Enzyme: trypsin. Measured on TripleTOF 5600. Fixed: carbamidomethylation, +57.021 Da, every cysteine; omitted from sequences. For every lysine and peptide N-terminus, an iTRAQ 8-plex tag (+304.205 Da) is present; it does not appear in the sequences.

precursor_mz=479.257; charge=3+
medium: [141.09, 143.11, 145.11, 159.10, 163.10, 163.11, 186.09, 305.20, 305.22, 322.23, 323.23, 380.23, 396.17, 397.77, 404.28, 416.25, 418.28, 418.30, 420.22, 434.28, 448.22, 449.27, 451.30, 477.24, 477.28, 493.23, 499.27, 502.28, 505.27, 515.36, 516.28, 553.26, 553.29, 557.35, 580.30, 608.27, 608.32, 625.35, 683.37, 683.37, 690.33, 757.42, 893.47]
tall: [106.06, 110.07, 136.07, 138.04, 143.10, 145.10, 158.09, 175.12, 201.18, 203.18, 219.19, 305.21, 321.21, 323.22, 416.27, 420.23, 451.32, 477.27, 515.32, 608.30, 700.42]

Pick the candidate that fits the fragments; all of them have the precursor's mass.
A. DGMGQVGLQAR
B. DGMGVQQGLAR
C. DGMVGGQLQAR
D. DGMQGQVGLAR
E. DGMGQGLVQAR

D

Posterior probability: 0.99
Fragment matches: y1-NH3 (158.09), y1 (175.12), y4 (416.25), b1 (420.23), a2 (449.27), b2 (477.27), y5 (515.32), a3 (580.30), b3 (608.30), y7-NH3 (683.37), y7 (700.42)